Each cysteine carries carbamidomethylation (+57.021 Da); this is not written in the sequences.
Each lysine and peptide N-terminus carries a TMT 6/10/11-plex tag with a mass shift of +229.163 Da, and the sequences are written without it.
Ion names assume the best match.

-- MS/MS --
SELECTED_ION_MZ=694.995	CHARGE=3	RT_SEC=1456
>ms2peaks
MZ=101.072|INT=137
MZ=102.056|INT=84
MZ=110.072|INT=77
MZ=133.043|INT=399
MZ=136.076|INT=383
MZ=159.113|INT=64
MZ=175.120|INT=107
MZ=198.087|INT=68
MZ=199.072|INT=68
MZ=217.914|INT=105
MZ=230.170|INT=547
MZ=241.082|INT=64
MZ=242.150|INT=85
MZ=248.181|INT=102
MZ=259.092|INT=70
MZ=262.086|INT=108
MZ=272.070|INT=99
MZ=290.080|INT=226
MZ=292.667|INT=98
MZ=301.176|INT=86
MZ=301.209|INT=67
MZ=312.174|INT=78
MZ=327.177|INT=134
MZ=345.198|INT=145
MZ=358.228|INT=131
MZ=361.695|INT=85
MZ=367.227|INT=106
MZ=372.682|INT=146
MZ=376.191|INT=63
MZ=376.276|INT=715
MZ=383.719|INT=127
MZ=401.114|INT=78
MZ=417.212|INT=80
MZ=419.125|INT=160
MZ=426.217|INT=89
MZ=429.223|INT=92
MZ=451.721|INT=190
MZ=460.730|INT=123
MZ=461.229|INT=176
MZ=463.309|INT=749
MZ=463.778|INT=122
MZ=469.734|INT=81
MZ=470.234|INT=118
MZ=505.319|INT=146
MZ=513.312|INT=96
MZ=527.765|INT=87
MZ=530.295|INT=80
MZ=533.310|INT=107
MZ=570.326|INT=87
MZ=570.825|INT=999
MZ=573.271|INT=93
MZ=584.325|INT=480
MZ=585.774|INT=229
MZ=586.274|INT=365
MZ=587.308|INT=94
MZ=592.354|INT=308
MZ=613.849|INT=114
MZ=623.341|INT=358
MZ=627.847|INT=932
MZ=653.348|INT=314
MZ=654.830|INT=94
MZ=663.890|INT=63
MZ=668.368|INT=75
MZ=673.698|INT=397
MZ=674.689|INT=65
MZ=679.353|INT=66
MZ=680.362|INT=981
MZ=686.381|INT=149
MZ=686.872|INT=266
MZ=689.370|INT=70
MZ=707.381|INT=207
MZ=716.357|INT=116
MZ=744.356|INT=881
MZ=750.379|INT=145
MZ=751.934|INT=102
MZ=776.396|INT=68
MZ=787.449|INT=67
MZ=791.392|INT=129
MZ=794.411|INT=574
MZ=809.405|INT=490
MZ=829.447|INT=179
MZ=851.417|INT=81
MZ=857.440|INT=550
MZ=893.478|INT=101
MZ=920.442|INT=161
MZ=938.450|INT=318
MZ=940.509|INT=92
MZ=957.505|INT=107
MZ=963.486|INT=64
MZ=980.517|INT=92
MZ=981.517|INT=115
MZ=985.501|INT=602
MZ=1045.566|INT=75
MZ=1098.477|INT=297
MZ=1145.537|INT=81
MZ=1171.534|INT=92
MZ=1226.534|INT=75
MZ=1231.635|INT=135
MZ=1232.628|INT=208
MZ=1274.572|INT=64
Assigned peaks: imm Q at 101.072, imm E at 102.056, imm C(cam) at 133.043, tag ion at 230.170, b1 at 301.209, y3 2+ at 312.174, b2 at 358.228, y1 at 376.276, internal CEE-H2O at 401.114, internal CEE at 419.125, y2 at 463.309, b4 at 584.325, y3 at 623.341, y4 at 680.362, b5 at 744.356, y5-H2O at 791.392, y5 at 809.405, a6 at 829.447, b6 at 857.440, y6-H2O at 920.442, y6 at 938.450, a7 at 957.505, b7 at 985.501, y7 at 1098.477, b8 at 1145.537, y8 at 1226.534, b9 at 1274.572
Peptide: AGPECLQCEEGCSK
Confidence: confident
Formula: C78[13C]8H141N21[15N]2O30S3
Theoretical neutral mass: 2081.9586 Da
Share of listed intensity explained: 44%
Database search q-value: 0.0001
Precursor neutral mass: 2081.963 Da
Probable co-eluting peptide: HYGYTSYSVSDSEK (3+), giving y2 at 505.319, b2 at 530.295, y3 at 592.354, y4 at 707.381, b4 at 750.379, y5 at 794.411, y6 at 893.478, y7 at 980.517

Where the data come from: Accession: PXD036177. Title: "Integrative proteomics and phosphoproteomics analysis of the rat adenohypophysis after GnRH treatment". Source organism: Rattus norvegicus. Conditions of this sample: material: adenohypophysis; multiplexed conditions: negative control and GnRH (gonadorelin) treated. Proteins were digested with trypsin. Spectra were recorded on Q Exactive HF using HCD fragmentation.